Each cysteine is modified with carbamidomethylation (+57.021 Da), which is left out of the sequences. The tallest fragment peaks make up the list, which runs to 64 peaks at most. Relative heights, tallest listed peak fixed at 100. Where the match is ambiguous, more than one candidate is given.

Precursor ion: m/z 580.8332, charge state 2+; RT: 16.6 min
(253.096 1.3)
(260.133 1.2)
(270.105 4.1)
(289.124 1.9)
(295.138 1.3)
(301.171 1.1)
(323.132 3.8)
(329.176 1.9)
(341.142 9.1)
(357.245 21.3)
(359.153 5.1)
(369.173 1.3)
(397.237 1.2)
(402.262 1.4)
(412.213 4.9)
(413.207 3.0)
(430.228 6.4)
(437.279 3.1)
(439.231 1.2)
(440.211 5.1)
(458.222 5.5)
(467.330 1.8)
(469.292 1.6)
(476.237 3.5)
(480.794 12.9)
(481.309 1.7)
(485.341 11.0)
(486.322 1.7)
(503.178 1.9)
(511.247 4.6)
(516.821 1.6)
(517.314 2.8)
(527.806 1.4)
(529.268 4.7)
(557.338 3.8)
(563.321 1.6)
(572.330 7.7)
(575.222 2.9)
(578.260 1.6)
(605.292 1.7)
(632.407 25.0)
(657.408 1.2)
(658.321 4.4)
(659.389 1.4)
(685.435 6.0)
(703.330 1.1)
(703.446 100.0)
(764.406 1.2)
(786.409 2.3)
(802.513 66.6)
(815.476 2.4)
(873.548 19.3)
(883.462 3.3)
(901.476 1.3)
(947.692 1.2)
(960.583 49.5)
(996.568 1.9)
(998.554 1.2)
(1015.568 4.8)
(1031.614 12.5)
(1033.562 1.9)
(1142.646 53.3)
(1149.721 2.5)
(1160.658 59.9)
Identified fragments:
ion	m/z
y3	357.25
y4	485.34
y5	632.41
y6	703.45
y7	802.51
y8	873.55
y8(2+)	437.28
y9	960.58
y9(2+)	480.79
y10	1031.61
b4	359.15
b5	458.22
b9	901.48
y4-18	467.33
b3-18	270.11
b4-18	341.14
b5-18	440.21
b6-18	511.25
b7-18	658.32
b8-18	786.41
b9-18	883.46
a5	430.23
prec	1160.66
Proposed sequence: EASAVAFKPLK
Chance of being right: 0.99
Elemental formula: C54H89N13O15; Calculated mass: 1159.6601 Da; Precursor error: -7.1 ppm; Matched intensity: 75%; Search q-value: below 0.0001; From protein: Uncharacterized protein (PDIGIT_LOCUS9452, A0A9W4UIK0); Stretches of unproven order: L10-K11

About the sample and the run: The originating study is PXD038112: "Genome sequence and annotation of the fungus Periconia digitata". Sample species: Periconia digitata. Recorded for this sample: strain: Y3 (CNCM I-4278); material: mycelium. Proteins were subjected to digestion with trypsin. These spectra were measured on timsTOF Pro.